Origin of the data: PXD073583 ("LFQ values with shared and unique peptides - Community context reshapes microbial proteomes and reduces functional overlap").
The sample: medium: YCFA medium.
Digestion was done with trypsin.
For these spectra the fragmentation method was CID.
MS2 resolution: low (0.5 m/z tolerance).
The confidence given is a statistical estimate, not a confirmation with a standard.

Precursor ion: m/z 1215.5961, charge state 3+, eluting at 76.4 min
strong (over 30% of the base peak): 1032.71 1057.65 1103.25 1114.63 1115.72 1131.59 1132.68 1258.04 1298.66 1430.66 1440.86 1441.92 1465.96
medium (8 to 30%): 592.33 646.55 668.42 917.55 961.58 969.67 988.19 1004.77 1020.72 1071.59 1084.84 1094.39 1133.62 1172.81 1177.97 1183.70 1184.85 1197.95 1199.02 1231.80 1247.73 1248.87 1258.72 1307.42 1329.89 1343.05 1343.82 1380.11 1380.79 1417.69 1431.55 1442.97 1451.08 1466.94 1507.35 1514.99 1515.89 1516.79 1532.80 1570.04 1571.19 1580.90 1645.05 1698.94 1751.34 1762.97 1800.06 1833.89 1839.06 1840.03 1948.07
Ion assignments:
* 1440.86 = y_14
* 1441.92 = y_14 isotope
* 1131.59 = y_11
* 1465.96 = y_28^2+
* 1132.68 = y_11 isotope
* 1103.25 = b_20^2+
* 1258.04 = b_23^2+
* 1032.71 = y_10
* 1114.63 = y_21^2+
* 1430.66 = y_27^2+
* 1451.08 = b_27^2+
* 1380.11 = y_26^2+
* 1307.42 = b_24^2+
* 1800.06 = y_17
* 1532.80 = b_14
* 1417.69 = b_13
* 961.58 = y_9
* 1570.04 = y_15
* 1571.19 = y_15 isotope
* 1343.82 = y_13
* 1343.05 = b_25^2+
* 646.55 = y_6
* 1698.94 = y_16
Candidates, best first: {"DKNEEVATTENADDANKTEEPLVVATDVSALIDK": "confident"}
Matched intensity: 48%
Cleavages seen: 15 of 33
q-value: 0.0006
Protein match: Serine protease Do (SAMN02745229_03255, A0A1M6BYX8)
Residues: 89-122
Residues whose order the peaks leave open: D1-V6, T9-D13, A15-K17, L22-V23, T26-D27, S29-K34